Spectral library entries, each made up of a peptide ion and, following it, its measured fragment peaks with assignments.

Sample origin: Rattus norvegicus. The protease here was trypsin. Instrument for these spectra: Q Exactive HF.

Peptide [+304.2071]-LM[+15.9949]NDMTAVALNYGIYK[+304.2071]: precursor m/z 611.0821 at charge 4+
110.071 19
120.081 35
136.076 61 immonium Y
159.092 11
179.170 8
230.170 75
232.177 22
233.180 49
305.214 74 whole tag
307.143 9
323.225 25
334.140 51
348.257 9
379.178 14
382.188 15
388.288 39
390.303 13 a1
418.299 51 b1
440.282 10
451.320 100 y1
475.320 9
508.341 25
517.365 12
520.341 9
540.835 7
554.834 22
555.358 20
565.334 19 b2
588.403 12
593.340 29
594.324 41
609.340 8
614.383 47 y2
637.384 7
661.385 7
675.336 7
701.490 7
708.409 15 y10²⁺
728.463 15
730.405 14 b4-CH4SO
745.412 10
764.445 8
773.409 7
774.405 14
784.488 11 y4
794.404 40 b4
948.523 8
969.548 21
1008.481 20 b6-H2O
1012.661 11
1026.489 9 b6
1032.612 29
1036.625 21
1045.605 11
1051.525 7
1060.599 7
1064.619 7
1072.596 7
1079.520 14 b7-H2O
1097.529 7 b7
1193.750 35
1238.664 11
1669.968 39
1673.976 31
Match probability: 0.99

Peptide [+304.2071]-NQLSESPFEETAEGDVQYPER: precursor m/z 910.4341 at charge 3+
120.081 7 immonium F
138.055 8
173.092 4 int. TA
175.119 19 y1
204.087 6
217.133 19 int. PF-CO
245.128 16 int. PF
259.092 5 int. EE
277.118 5 int. FE
283.140 4
286.103 6
318.181 5
323.225 4
324.119 4
342.130 5
374.171 26 int. PFE
384.188 13 y3-NH3
401.214 45 y3
419.257 9 b1
451.320 5
461.203 7 int. ESPF
503.214 13 int. PFEE
547.256 5 y4-NH3
547.316 36 b2
564.278 29 y4
586.251 11
590.246 4
632.406 6 a3
660.400 54 b3
661.331 4
673.284 4
675.305 4 y5-NH3
692.336 22 y5
729.421 13 b4-H2O
747.432 34 b4
791.405 47 y6
848.480 8 a5
858.463 18 b5-H2O
876.474 64 b5
906.431 16 y7
927.484 4
935.513 11 a6
945.496 45 b6-H2O
963.447 42 y8
963.508 100 b6
1042.548 4 b7-H2O
1074.483 7 y9-H2O
1092.496 64 y9
1163.533 46 y10
1179.635 4 a8
1189.615 4 b8-H2O
1207.628 20 b8
1264.581 34 y11
1318.661 4 b9-H2O
1336.671 14 b9
1375.613 8 y12-H2O
1393.623 20 y12
1465.712 9 b10
1504.653 6 y13-H2O
1522.663 11 y13
1548.751 4 b11-H2O
1566.760 4 b11
1669.735 5 y14
1766.789 6 y15
Match probability: 0.99

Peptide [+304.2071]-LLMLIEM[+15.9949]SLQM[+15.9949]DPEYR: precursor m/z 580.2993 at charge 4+
120.081 12
159.092 4
167.081 4
173.128 3
175.119 8 y1
183.149 3
195.076 5
196.060 3
199.180 6
215.139 3 int. IE-CO
217.137 3
227.102 3 int. PE
235.075 4 int. M[+15.9949]S
243.134 4 int. IE
259.075 10 int. EM[+15.9949]-H2O
277.085 5 int. EM[+15.9949]
305.214 6 whole tag
321.156 3 y2-NH3
323.225 4
328.096 5
338.182 22 y2
346.107 12
348.257 11
390.169 4 int. IEM[+15.9949]
390.303 7 a1
418.298 37 b1
451.320 5
459.191 5
467.225 5 y3
468.277 3
486.288 6
503.387 3 a2
531.382 71 b2
547.250 5 y4-NH3
551.350 7
562.350 7
564.277 100 y4
617.327 11
634.429 6 a3
662.424 97 b3
679.305 14 y5
731.415 3
747.512 4 a4
762.341 11 y6-CH4SO
763.504 5
764.507 8
775.507 56 b4
794.435 3
826.339 16 y6
828.466 6
873.373 7
888.590 15 b5
890.399 14 y7-CH4SO
936.386 4 y7-H2O
937.372 6 y7-NH3
953.394 4
954.398 13 y7
1003.485 5 y8-CH4SO
1017.633 6 b6
1067.482 3 y8
1090.517 12 y9-CH4SO
1154.515 7 y9
1159.714 51
1237.551 3 y10-CH4SO
Match probability: 0.99

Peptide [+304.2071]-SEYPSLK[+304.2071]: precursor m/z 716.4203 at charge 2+
110.071 7
136.076 10 immonium Y
155.081 11
182.092 7
186.087 21
218.059 7
230.170 11
233.180 8
257.124 26
272.070 10
274.151 10
289.097 6
305.214 9 whole tag
314.091 5
323.225 7
329.091 8
332.102 35
346.118 8
367.172 9
368.156 15
385.183 8
392.246 10 b1
417.155 8
442.150 9
442.273 6
443.134 17
451.320 21 y1
460.161 19
493.295 6 a2
500.156 7
521.289 28 b2
528.187 6
553.182 6
554.166 6
564.404 9 y2
570.209 7
571.193 8
588.219 7
588.352 8
591.363 8
651.436 6 y3
656.357 17 a3
681.241 6
684.352 40 b3
698.267 23
699.251 13
748.489 67 y4
868.437 12 b5
911.552 16 y5
955.491 21
972.518 13
981.521 11 b6
1040.597 5 y6
1055.555 5
1083.550 26
1127.627 8
1196.634 8
1199.659 5
1202.670 5
1253.684 8
1256.694 6
1270.695 69
1274.708 72
1431.833 100 precursor
Match probability: 0.99

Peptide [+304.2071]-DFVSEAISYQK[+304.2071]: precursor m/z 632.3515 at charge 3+
110.071 8
120.081 8 immonium F
136.076 15 immonium Y
175.119 3
199.071 3
217.082 3
223.108 5
230.170 6
232.177 2
233.180 4
281.188 2
305.214 8 whole tag
322.241 3
323.226 5
348.222 2
348.257 4
388.288 3
390.304 2
404.283 2
418.299 8
420.242 4 b1
440.283 2
451.320 25 y1
514.248 2
531.382 3
533.326 100
539.308 2
548.374 4
562.352 8 y2-NH3
567.310 12 b2
579.379 12 y2
588.405 2
604.398 13
623.301 2
638.383 2 a3
666.378 17 b3
735.400 17 b4-H2O
742.442 7 y3
753.410 8 b4
829.474 11 y4
845.355 2
854.458 2 a5
864.442 7 b5-H2O
882.453 18 b5
953.490 21 b6
955.402 2
956.400 7
959.410 8
986.404 2
1005.506 3
1031.433 3
1034.442 3
1066.575 2 b7
1070.531 5
1085.446 5
1089.458 7
1102.467 76
1106.480 80
1116.537 14
1131.466 17
1135.595 4 b8-H2O
1246.580 2
1263.605 78
1277.727 2
Match probability: 0.99